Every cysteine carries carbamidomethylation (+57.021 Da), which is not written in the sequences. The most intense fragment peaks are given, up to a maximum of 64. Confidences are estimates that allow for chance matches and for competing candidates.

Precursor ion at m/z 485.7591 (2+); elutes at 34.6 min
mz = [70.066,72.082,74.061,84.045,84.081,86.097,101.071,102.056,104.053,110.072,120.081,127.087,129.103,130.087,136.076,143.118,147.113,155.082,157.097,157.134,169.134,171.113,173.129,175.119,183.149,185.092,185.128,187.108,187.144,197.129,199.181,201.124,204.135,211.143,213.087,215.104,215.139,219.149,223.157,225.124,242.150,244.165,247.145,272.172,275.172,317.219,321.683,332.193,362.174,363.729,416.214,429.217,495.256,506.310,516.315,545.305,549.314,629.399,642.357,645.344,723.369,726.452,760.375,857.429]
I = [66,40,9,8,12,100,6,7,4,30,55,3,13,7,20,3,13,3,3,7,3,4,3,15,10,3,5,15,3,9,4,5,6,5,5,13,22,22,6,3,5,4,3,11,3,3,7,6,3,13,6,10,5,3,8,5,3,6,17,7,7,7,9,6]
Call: FVDLYGAGK at M+1
Estimated confidence: 90%
Close rivals: IPDANWVR [5%]
Modified residues: none
Formula: C46H68N10O13
Theoretical neutral mass: 968.4967 Da
Order taken from the database: F1-V2
Assigned peaks, assuming the first: {"y1": 147.113, "y2": 204.135, "y3": 275.172, "y4": 332.193, "y5": 495.256, "y7": 723.369, "b2": 247.145, "b3": 362.174, "y1-H2O": 129.103, "y1-NH3": 130.087, "y2-NH3": 187.108, "a2": 219.149, "int VD": 215.104, "immonium V": 72.082, "immonium K-NH3": 84.081, "immonium L/I": 86.097, "immonium F": 120.081, "immonium Y": 136.076}
Probably mixed in: ELPLAQGIK, charge 2, m/z 484.79; its peaks: y3 317.219, y5 516.315, y6 629.399, y7 726.452

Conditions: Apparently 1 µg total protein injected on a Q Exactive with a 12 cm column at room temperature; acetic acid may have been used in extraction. Digestion of the proteins employed trypsin. How were the ions fragmented? By HCD.